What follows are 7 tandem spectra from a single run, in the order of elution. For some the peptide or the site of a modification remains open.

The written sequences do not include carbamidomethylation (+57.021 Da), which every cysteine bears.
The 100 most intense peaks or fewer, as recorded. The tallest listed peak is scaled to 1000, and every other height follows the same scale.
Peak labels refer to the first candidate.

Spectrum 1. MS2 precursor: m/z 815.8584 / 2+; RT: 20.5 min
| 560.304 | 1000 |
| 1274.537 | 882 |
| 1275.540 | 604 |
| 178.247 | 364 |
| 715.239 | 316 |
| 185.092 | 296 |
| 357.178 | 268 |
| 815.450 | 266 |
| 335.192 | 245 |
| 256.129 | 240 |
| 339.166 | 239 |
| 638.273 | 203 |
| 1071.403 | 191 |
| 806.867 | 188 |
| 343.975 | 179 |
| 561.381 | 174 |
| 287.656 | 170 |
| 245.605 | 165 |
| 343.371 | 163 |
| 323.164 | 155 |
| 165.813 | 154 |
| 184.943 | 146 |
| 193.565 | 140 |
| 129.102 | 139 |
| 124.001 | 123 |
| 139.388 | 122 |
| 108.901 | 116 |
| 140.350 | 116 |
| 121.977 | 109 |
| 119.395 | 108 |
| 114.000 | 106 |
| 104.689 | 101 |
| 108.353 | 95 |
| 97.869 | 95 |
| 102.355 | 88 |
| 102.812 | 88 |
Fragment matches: 335.192 y3 +STK, 560.304 y5 +PQ, 1274.537 y11, 185.092 b2 +PS, 256.129 b3 +A, 357.178 b4 +T, 1071.403 b10, 129.102 y1-H2O, 339.166 b4-H2O, 715.239 internal PEDEED, 1275.540 y11 isotope
Proposed sequence: PSATPEDEEDPQSTK, 90%
Modifications: none
Formula: C66H103N17O31
Theoretical neutral mass: 1629.7006 Da
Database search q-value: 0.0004
Precursor neutral mass: 1629.702 Da
Specificity: one end was not made by the enzyme

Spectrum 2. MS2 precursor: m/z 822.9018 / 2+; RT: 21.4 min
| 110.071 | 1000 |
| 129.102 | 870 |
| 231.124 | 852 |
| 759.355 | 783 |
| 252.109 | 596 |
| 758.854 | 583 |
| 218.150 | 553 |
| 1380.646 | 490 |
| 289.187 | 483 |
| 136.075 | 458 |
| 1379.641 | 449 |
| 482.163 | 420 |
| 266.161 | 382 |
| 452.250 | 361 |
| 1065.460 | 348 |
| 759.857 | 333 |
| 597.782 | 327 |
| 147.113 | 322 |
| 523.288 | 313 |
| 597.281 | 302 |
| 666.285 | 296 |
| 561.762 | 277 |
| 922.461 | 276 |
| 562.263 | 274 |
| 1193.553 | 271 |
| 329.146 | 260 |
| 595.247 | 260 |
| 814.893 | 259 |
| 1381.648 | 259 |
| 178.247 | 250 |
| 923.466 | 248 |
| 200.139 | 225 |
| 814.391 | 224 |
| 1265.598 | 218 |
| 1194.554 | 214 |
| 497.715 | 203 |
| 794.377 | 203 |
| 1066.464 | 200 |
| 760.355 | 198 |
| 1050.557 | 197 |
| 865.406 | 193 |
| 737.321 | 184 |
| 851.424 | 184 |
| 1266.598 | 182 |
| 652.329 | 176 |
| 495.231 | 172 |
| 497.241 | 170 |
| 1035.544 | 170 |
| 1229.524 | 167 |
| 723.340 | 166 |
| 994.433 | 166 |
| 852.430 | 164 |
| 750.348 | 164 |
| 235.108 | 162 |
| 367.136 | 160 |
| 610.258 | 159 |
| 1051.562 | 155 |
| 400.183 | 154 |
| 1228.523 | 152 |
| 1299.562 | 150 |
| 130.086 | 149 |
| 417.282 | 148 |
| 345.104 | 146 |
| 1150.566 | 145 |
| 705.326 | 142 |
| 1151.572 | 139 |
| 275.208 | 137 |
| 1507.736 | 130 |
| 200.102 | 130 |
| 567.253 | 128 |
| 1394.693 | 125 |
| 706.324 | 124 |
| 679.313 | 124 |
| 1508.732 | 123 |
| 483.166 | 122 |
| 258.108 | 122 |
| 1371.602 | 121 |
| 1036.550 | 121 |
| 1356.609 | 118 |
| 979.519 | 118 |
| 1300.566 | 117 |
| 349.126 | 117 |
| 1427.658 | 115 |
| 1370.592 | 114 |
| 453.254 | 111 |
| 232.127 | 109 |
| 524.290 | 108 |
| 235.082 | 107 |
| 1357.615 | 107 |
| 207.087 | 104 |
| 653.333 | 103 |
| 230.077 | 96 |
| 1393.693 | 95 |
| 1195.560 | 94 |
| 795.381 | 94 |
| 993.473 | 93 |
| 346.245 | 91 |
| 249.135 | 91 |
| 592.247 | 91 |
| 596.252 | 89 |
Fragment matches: 147.113 y1 +K, 218.150 y2 +A, 289.187 y3 +A, 452.250 y4 +Y, 523.288 y5 +A, 652.329 y6 +E, 851.424 y8 +AQ, 922.461 y9 +A, 1035.544 y10 +I, 1150.566 y11 +D, 1265.598 y12 +D, 1379.641 y13 +N, 758.854 y14++ +H, 266.161 b2 +KH, 495.231 b4 +ND, 610.258 b5 +D, 723.340 b6 +I, 794.377 b7 +A, 993.473 b9 +AQ, 497.241 b9++, 561.762 b10++ +E, 1193.553 b11 +A, 597.281 b11++, 1356.609 b12 +Y, 1427.658 b13 +A, 129.102 y1-H2O, 130.086 y1-NH3, 200.139 y2-H2O, 750.348 y14-NH3++, 249.135 b2-NH3, 592.247 b5-H2O, 705.326 b6-H2O, 814.391 p-NH3++, 200.102 internal AQ, 230.077 internal ND, 235.108 internal AY, 252.109 internal HN, 258.108 internal QE, 329.146 internal AQE, 345.104 internal NDD, 367.136 internal HND, 400.183 internal AAQE, 482.163 internal HNDD, 110.071 immonium H, 136.075 immonium Y, 453.254 y4 isotope, 483.166 internal HNDD isotope, 524.290 y5 isotope, 562.263 b10++ isotope, 597.782 b11++ isotope, 653.333 y6 isotope, 706.324 b6-H2O isotope, 759.355 y14++ isotope, 759.857 y14++ 2nd isotope, 760.355 y14++ 3rd isotope, 795.381 b7 isotope, 814.893 p-NH3++ isotope, 852.430 y8 isotope, 923.466 y9 isotope, 1036.550 y10 isotope, 1151.572 y11 isotope, 1194.554 b11 isotope, 1195.560 b11 2nd isotope, 1266.598 y12 isotope, 1357.615 b12 isotope, 1380.646 y13 isotope, 1381.648 y13 2nd isotope
Proposed sequence: KHNDDIAAQEAYAAK, 75%; another sequence or form, 25%
Precursor neutral mass: 1643.789 Da

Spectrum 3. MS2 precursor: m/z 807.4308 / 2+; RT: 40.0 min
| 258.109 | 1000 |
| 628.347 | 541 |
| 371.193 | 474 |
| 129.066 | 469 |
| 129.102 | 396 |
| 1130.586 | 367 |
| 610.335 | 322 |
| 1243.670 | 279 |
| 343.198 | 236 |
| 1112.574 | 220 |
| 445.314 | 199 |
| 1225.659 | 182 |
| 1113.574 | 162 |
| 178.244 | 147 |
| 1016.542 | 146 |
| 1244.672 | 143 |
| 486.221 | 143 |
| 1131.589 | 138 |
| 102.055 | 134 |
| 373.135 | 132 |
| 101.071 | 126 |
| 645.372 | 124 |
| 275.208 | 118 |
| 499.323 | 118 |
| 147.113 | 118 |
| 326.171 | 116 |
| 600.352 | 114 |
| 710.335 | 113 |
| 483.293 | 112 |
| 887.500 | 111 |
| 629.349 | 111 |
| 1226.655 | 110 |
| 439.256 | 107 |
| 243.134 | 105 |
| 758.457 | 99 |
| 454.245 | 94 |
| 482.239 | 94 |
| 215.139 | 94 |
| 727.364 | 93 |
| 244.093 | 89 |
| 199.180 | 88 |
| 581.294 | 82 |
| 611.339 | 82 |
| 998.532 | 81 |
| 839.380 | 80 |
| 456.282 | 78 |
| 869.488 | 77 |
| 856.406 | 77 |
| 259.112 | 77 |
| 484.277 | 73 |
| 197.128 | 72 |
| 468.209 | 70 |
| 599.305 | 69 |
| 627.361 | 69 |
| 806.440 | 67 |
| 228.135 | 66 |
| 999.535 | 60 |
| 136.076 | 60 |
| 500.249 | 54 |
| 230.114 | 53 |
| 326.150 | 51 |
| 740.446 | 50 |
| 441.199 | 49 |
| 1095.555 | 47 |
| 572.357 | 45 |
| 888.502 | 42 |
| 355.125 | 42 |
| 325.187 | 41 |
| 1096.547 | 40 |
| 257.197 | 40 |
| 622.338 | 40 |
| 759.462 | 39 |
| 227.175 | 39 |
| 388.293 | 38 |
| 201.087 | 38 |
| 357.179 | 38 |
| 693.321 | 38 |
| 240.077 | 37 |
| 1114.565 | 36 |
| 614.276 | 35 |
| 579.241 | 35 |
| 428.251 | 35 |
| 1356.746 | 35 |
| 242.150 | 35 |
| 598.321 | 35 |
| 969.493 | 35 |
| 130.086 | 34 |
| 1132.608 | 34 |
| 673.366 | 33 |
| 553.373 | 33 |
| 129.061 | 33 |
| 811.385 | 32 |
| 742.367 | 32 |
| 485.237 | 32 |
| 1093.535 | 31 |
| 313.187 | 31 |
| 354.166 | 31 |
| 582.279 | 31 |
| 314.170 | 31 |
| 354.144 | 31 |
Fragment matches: -
Proposed sequence: unidentified
Precursor neutral mass: 1612.847 Da

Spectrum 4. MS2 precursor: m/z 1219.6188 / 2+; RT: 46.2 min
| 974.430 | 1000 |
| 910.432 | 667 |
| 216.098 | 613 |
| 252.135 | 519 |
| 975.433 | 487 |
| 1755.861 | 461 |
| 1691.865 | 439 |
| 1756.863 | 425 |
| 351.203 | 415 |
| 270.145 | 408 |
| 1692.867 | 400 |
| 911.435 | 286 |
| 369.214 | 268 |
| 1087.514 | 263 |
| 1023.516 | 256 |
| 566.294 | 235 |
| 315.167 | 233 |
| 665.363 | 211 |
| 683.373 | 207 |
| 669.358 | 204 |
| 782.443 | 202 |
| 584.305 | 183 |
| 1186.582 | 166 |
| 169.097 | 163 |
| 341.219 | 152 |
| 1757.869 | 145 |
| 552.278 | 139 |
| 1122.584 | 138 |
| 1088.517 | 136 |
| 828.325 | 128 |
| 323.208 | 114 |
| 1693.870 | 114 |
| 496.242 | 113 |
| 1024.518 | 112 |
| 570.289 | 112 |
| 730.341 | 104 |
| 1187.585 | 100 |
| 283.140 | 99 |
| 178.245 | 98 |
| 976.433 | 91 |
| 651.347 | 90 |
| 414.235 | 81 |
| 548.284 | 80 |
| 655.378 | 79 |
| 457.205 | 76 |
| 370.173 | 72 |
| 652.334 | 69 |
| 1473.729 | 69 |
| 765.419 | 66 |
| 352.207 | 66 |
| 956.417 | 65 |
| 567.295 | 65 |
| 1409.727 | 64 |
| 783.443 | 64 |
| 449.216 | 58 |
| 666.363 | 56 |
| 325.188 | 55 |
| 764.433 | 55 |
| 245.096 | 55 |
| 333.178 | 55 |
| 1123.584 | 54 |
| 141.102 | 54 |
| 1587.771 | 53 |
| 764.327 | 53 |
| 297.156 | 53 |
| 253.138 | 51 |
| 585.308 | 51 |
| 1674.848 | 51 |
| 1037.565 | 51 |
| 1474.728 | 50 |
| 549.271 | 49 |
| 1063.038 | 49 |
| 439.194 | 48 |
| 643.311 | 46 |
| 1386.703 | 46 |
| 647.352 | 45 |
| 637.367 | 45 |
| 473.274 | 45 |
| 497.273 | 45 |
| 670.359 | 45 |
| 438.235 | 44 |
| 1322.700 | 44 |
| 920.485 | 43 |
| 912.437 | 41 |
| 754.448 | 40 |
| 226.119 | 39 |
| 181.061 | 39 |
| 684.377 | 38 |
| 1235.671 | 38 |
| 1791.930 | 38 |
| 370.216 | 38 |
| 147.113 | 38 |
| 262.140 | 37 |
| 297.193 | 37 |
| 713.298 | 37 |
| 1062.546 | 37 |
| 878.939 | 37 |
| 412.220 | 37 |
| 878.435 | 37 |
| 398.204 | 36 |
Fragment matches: 147.113 y1 +K, 262.140 y2 +D, 333.178 y3 +A, 496.242 y4 +Y, 643.311 y5 +F, 730.341 y6 +S, 974.430 y8 +PM(ox), 1087.514 y9 +L, 1186.582 y10 +V, 1386.703 y12 +SI, 1473.729 y13 +S, 1587.771 y14 +N, 1755.861 y16 +PA, 878.435 y16++, 1062.546 y20++, 216.098 b2 +SQ, 315.167 b3 +V, 412.220 b4 +P, 584.305 b6 +AT, 683.373 b7 +V, 910.432 y8-CH4SO, 956.417 y8-H2O, 1023.516 y9-CH4SO, 1122.584 y10-CH4SO, 1235.671 y11-CH4SO, 1322.700 y12-CH4SO, 1409.727 y13-CH4SO, 297.156 b3-H2O, 566.294 b6-H2O, 665.363 b7-H2O, 1691.865 b17-NH3, 655.378 a7, 141.102 internal PA-CO, 169.097 internal PA, 245.096 internal PM(ox), 252.135 internal PAT-H2O, 270.145 internal PAT, 283.140 internal PAN, 325.188 internal QVP, 369.214 internal VPAT, 370.173 internal PANS, 457.205 internal PANSS, 570.289 internal PANSSI, 713.298 internal PM(ox)SFYA, 253.138 internal PAT-H2O isotope, 370.216 internal VPAT isotope, 567.295 b6-H2O isotope, 585.308 b6 isotope, 666.363 b7-H2O isotope, 684.377 b7 isotope, 878.939 y16++ isotope, 911.435 y8-CH4SO isotope, 912.437 y8-CH4SO 2nd isotope, 975.433 y8 isotope, 976.433 y8 2nd isotope, 1024.518 y9-CH4SO isotope, 1063.038 y20++ isotope, 1088.517 y9 isotope, 1123.584 y10-CH4SO isotope, 1187.585 y10 isotope, 1474.728 y13 isotope, 1692.867 b17-NH3 isotope, 1693.870 b17-NH3 2nd isotope, 1756.863 y16 isotope, 1757.869 y16 2nd isotope
Proposed sequence: SQVPATVPANSSIVLPM(ox)SFYADK, 98%
Modifications: oxidation on M17
Formula: C109H172N26O35S
Theoretical neutral mass: 2437.2199 Da
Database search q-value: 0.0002
Precursor neutral mass: 2437.223 Da
Specificity: one end was not made by the enzyme

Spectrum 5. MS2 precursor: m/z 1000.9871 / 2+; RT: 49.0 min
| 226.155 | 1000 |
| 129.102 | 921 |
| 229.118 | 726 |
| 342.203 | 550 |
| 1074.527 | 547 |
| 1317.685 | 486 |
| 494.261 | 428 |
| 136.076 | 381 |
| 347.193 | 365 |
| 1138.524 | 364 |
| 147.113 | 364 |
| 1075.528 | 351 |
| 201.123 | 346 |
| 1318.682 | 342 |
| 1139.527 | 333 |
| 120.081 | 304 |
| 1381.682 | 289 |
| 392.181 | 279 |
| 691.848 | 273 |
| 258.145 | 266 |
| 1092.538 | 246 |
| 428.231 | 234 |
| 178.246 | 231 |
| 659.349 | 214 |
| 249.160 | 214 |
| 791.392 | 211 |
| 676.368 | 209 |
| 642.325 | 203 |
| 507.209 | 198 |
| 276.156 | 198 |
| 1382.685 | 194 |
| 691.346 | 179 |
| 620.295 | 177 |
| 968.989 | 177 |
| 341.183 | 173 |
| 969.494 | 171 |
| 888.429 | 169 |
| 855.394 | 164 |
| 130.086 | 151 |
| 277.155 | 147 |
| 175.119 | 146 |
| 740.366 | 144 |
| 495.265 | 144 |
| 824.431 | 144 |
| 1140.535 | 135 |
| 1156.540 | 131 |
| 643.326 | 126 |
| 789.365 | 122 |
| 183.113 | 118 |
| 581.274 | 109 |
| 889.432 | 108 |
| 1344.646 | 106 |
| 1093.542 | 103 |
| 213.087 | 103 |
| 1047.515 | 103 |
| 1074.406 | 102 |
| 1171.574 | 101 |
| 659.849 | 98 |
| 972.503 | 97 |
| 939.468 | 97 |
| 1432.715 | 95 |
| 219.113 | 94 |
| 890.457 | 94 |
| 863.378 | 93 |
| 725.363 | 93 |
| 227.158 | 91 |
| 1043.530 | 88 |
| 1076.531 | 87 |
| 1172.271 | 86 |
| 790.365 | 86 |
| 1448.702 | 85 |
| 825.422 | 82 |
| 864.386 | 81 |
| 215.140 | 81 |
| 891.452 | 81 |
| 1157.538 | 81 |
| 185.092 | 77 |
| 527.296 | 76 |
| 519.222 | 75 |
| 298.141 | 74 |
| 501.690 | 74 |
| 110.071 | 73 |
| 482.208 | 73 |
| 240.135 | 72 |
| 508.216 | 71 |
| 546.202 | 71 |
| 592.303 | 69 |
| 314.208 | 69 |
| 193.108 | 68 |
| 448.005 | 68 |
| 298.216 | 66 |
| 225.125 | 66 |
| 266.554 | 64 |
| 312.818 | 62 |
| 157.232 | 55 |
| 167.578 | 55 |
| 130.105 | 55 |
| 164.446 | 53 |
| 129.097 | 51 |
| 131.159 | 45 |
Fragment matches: 147.113 y1 +K, 276.156 y2 +E, 347.193 y3 +A, 494.261 y4 +F, 740.366 y6 +M(ox)V, 855.394 y7 +D, 1156.540 y9 +W(ox)V, 1381.682 y11 +PK, 691.346 y11++, 229.118 b2 +ID, 342.203 b3 +L, 620.295 b5 +YD, 1047.515 b8 +PKW(ox), 129.102 y1-H2O, 130.086 y1-NH3, 258.145 y2-H2O, 676.368 y6-CH4SO, 791.392 y7-CH4SO, 890.457 y8-CH4SO, 1092.538 y9-CH4SO, 1138.524 y9-H2O, 1317.685 y11-CH4SO, 659.349 y11-CH4SO++, 1432.715 y12-CH4SO, 1344.646 b11-CH4SO, 201.123 a2, 314.208 a3, 592.303 a5, 968.989 p-CH4SO++, 341.183 internal DPK, 392.181 internal DLY, 428.231 internal PKW(ox), 507.209 internal DLYD, 527.296 internal PKW(ox)V, 642.325 internal PKW(ox)VD, 789.365 internal PKW(ox)VDM(ox), 120.081 immonium F, 136.076 immonium Y, 130.105 y1-H2O isotope, 495.265 y4 isotope, 508.216 internal DLYD isotope, 643.326 internal PKW(ox)VD isotope, 659.849 y11-CH4SO++ isotope, 691.848 y11++ isotope, 790.365 internal PKW(ox)VDM(ox) isotope, 969.494 p-CH4SO++ isotope, 1093.542 y9-CH4SO isotope, 1139.527 y9-H2O isotope, 1140.535 y9-H2O 2nd isotope, 1157.538 y9 isotope, 1318.682 y11-CH4SO isotope, 1382.685 y11 isotope
Proposed sequence: IDLYDPKW(ox)VDM(ox)VFAEK, 75%; another sequence or form, 25%
Precursor neutral mass: 1999.960 Da

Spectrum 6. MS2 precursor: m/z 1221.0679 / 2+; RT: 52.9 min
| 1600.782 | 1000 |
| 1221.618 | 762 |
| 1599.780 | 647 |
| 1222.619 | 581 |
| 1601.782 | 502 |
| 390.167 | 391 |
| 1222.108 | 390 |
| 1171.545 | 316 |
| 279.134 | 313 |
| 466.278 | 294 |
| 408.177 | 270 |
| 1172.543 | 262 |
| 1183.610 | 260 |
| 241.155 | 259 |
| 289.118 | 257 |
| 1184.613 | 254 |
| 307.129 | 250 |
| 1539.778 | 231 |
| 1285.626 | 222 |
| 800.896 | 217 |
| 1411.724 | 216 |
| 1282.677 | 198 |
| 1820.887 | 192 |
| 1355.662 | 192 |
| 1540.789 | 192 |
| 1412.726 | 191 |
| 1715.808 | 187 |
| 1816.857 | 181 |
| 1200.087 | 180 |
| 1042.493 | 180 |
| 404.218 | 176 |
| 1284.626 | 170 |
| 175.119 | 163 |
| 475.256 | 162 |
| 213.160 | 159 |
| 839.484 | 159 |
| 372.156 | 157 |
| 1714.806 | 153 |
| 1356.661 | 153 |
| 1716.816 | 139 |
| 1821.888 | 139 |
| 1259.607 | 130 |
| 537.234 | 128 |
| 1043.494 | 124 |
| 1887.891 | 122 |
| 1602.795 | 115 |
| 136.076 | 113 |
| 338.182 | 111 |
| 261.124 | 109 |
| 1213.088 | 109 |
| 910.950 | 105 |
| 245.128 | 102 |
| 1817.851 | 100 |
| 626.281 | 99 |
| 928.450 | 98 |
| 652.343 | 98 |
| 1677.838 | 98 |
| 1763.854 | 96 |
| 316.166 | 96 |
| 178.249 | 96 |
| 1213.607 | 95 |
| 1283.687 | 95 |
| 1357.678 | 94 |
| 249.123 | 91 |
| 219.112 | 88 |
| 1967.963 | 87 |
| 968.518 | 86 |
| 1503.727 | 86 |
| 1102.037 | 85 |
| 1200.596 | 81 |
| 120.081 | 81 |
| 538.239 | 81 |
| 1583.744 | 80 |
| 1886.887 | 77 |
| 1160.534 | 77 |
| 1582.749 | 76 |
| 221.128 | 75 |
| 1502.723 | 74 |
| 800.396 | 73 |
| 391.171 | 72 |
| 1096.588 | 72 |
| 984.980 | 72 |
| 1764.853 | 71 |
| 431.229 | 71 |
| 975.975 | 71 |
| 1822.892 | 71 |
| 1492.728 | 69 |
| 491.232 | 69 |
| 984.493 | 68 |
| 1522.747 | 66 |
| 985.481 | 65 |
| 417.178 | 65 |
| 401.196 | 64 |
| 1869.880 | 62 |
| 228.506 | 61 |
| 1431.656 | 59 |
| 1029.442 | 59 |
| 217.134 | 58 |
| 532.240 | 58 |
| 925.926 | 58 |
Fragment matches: 175.119 y1 +R, 338.182 y2 +Y, 466.278 y3 +K, 652.343 y5 +AD, 928.450 y7 +FE, 1042.493 y8 +N, 1171.545 y9 +E, 1284.626 y10 +I, 1355.662 y11 +A, 1502.723 y12 +F, 1599.780 y13 +P, 800.396 y13++, 1714.806 y14 +D, 1886.887 y16 +AT, 307.129 b2 +(ac)-TY, 408.177 b3 +T, 626.281 b5 +FA, 1582.749 y13-NH3, 1869.880 y16-NH3, 289.118 b2-H2O, 390.167 b3-H2O, 537.234 b4-H2O, 279.134 a2, 316.166 internal PFA, 120.081 immonium F, 136.076 immonium Y, 391.171 b3-H2O isotope, 538.239 b4-H2O isotope, 1043.494 y8 isotope, 1172.543 y9 isotope, 1285.626 y10 isotope, 1356.661 y11 isotope, 1503.727 y12 isotope, 1583.744 y13-NH3 isotope, 1600.782 y13 isotope, 1601.782 y13 2nd isotope, 1602.795 y13 3rd isotope, 1715.808 y14 isotope, 1716.816 y14 2nd isotope, 1887.891 y16 isotope
Proposed sequence: (ac)-TYTFATDPFAIENFEADKYR, 90%
Modifications: acetylation on the N-terminus
Formula: C113H157N25O36
Theoretical neutral mass: 2440.1223 Da
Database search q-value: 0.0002
Precursor neutral mass: 2440.121 Da

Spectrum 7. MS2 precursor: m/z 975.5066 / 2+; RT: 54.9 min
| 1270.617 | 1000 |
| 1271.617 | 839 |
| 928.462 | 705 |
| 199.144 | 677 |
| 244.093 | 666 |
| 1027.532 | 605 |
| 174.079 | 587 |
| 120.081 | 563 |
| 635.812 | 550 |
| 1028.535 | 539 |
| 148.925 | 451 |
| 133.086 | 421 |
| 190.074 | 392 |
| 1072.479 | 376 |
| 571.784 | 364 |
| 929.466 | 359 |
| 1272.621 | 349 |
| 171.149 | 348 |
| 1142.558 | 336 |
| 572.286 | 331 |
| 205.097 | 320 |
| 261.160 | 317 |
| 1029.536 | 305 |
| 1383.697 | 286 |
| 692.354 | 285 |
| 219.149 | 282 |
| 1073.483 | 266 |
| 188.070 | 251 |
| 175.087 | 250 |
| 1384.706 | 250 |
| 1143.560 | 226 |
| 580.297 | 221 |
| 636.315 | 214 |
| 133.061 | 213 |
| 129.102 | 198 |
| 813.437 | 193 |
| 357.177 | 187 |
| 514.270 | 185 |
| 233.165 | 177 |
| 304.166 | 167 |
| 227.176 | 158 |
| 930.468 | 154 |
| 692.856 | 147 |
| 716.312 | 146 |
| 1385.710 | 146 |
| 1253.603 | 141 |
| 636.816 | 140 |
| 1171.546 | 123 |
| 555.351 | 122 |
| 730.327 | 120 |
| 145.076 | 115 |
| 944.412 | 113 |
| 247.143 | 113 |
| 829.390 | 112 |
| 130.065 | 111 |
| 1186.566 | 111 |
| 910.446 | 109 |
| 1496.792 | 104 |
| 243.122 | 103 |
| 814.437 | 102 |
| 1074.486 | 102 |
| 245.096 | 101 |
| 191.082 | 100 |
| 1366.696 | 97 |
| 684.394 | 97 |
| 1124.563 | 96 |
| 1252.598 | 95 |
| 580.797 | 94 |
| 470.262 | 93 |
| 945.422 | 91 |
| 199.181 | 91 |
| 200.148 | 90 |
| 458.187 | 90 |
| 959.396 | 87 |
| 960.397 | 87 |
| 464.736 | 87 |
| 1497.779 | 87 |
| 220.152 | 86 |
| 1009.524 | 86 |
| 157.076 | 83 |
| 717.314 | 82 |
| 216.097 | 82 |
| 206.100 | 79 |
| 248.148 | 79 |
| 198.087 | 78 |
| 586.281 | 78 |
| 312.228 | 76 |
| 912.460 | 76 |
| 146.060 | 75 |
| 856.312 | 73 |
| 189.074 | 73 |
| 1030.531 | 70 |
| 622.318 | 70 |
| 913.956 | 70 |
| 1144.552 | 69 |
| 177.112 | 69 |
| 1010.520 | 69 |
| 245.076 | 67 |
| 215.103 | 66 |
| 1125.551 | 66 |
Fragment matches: 205.097 y1 +W, 304.166 y2 +V, 199.144 b2 +VV, 312.228 b3 +I, 555.351 b5 +KD, 684.394 b6 +E, 813.437 b7 +E, 928.462 b8 +D, 464.736 b8++, 1027.532 b9 +V, 514.270 b9++, 1142.558 b10 +D, 571.784 b10++, 910.446 b8-H2O, 1009.524 b9-H2O, 171.149 a2, 120.081 immonium F, 200.148 b2 isotope, 206.100 y1 isotope, 572.286 b10++ isotope, 814.437 b7 isotope, 929.466 b8 isotope, 930.468 b8 2nd isotope, 1010.520 b9-H2O isotope, 1028.535 b9 isotope, 1029.536 b9 2nd isotope, 1030.531 b9 3rd isotope, 1143.560 b10 isotope
Proposed sequence: VVIKDEEDVDEILFVW as its M+2 isotope, 99%
Modifications: none
Formula: C91H138N18O29
Theoretical neutral mass: 1946.9877 Da
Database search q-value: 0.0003
Precursor neutral mass: 1948.999 Da (M+2 peak)

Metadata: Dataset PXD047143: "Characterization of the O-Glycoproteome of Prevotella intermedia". The sample originates from Prevotella intermedia ATCC 25611 = DSM 20706. Experimental condition: strain: ATCC 25611. The protease here was trypsin. The mass spectrometer was Orbitrap Fusion Lumos.